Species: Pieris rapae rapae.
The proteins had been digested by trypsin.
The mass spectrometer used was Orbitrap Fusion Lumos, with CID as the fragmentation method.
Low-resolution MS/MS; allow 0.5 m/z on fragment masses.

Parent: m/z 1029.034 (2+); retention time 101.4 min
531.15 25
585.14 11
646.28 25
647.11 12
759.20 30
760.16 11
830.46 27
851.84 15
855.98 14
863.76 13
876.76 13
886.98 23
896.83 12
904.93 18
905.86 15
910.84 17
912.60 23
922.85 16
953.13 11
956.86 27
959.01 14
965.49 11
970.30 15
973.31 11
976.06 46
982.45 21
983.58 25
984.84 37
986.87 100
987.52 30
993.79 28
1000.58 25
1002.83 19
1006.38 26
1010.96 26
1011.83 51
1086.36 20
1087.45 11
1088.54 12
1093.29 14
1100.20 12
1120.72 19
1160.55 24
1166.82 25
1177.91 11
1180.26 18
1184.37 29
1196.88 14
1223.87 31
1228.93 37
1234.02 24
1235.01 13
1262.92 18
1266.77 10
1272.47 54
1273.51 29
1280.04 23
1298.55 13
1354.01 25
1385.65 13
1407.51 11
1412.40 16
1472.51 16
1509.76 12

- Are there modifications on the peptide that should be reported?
  No, there is none to report.

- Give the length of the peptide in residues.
  17 residues in total.

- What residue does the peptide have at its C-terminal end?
  Arginine, symbol R.

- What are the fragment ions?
  y4+ = 531.15, y5+ = 646.28, y6+ = 759.20, y7+ = 830.46, y9+ = 1086.36, y10+ = 1272.47, y11+ = 1385.65, y12+ = 1472.51, b5+ = 585.14, b11+ = 1298.55, y5+ 13C = 647.11, y6+ 13C = 760.16, y9+ 13C = 1087.45, y10+ 13C = 1273.51

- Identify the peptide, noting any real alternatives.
  LTLQESLWQQALDDIQR (firm, 99%)

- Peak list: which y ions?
  y4, y5, y6, y7, y9, y10, y11 and y12.